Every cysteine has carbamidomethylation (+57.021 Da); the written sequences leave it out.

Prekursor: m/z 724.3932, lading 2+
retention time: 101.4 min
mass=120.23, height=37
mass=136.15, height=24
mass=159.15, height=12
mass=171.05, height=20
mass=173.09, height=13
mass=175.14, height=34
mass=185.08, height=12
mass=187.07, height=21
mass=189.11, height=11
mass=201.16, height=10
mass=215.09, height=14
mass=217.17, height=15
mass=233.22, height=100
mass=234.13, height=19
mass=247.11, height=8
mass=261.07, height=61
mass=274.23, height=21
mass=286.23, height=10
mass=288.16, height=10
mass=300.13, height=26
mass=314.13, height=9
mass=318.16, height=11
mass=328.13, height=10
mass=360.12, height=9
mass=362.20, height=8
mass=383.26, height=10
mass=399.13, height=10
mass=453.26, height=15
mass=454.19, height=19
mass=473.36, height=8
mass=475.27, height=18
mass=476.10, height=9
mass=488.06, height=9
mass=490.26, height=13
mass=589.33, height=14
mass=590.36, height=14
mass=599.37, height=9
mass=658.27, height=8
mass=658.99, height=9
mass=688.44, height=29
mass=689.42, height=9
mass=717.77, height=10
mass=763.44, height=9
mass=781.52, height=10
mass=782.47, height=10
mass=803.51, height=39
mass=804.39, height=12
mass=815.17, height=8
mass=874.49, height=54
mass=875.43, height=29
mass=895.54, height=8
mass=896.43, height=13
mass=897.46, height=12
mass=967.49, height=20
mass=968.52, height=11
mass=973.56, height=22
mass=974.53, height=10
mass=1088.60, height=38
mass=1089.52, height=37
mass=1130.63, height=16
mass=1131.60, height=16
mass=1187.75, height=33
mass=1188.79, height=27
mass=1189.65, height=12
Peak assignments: 175.14 = y1; 274.23 = y2; 490.26 = y4; 589.33 = y5; 688.44 = y6; 803.51 = y7; 874.49 = y8; 973.56 = y9; 1088.60 = y10; 1187.75 = y11; 261.07 = b2; 360.12 = b3; 475.27 = b4; 233.22 = a2; 689.42 = y6 isotope; 804.39 = y7 isotope; 875.43 = y8 isotope; 974.53 = y9 isotope; 1188.79 = y11 isotope
Peptide matches:
#1 FLVDVADVVSEVR [secure]
PTMs: none
Calculated mass: 1446.7718 Da
Error: +0.0 ppm
Share of listed intensity explained: 48%
Cleavages seen: 10 of 12
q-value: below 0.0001
Protein match: Probable allantoicase (alc, I7FL39)
Protein's organism: Mycolicibacterium smegmatis

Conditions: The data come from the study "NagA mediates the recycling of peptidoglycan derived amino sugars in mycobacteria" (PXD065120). Sample origin: Mycolicibacterium smegmatis. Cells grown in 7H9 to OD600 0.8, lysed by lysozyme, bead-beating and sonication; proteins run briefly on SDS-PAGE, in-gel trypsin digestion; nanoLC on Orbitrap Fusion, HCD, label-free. Experimental condition: material: whole cells; medium: Middlebrook 7H9; time: mid-exponential phase (OD600 0.8); genotype: nagA deletion mutant. The digest was prepared with trypsin. MS/MS acquired on Orbitrap Fusion. Fragment tolerance: 0.5 m/z.